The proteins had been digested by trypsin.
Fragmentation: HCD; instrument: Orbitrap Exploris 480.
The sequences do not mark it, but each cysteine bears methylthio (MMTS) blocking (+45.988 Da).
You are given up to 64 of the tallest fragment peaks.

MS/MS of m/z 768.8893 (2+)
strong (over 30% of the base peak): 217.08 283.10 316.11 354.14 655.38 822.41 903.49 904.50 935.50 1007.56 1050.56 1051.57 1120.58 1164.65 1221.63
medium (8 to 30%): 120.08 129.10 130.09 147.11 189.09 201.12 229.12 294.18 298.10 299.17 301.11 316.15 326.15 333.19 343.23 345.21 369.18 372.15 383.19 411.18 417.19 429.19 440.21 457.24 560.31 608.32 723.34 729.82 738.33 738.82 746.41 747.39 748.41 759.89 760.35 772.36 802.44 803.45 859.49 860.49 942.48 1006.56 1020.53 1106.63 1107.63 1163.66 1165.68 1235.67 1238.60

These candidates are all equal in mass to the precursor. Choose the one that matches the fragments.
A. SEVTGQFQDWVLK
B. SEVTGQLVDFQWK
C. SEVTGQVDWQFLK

B

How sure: almost certain, 99%
Assignments: imm(F) (120.08), y1-H2O (129.10), y1-NH3 (130.09), y1 (147.11), a2 (189.09), b2 (217.08), int. GQL (299.17), b3 (316.15), y2 (333.19), b4 (417.19), y4 (608.32), y5 (723.34), precursor-H2O++ (759.89), y6 (822.41), y7 (935.50), y9 (1120.58), y10 (1221.63)